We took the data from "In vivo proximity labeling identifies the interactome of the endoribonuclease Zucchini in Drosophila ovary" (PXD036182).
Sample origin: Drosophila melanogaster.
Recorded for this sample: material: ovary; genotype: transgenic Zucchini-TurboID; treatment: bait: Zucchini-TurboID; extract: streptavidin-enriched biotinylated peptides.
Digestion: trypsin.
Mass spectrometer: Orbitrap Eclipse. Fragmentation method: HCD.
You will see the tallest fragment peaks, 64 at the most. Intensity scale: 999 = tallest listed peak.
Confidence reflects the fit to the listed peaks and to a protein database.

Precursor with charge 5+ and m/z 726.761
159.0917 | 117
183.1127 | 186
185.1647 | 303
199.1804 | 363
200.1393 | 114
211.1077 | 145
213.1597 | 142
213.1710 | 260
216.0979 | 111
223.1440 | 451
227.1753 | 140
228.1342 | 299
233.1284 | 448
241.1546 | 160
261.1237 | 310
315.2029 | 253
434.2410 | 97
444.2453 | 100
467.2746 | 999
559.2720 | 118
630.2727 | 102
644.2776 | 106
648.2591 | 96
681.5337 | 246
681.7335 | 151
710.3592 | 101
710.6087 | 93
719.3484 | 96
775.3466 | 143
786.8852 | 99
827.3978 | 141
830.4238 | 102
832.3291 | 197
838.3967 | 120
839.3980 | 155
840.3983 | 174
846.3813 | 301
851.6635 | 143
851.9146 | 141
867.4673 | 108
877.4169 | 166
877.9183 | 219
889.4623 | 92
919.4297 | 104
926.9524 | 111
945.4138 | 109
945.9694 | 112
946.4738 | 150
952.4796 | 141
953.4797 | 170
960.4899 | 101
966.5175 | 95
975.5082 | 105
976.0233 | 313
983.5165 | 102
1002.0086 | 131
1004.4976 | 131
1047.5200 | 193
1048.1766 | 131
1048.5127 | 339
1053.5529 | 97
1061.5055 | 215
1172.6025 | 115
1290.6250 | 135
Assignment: INPYMSSPC[Carbamidomethyl]HVEVILTEKEELVSKATDDEPAK
Confidence in the match: strong, 90%
PTMs: carbamidomethylation on C9 | Formula: C157H253N39O55S2 | Calculated mass: 3628.7641 Da | Matched intensity: 25% | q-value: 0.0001 | Organism: Drosophila melanogaster
Labelled peaks: 200.1393 is a2, 211.1077 is b2-NH3, 228.1342 is b2, 315.2029 is y3, 444.2453 is y4, 559.2720 is y5, 775.3466 is y7, 830.4238 is y15++, 846.3813 is y8, 946.4738 is y25+++, 952.4796 is b25+++, 1002.0086 is y18++, 1004.4976 is y27+++, 1048.1766 is y28+++, 1048.5127 is y28+++ iso1, 1061.5055 is y10, 1172.6025 is y21++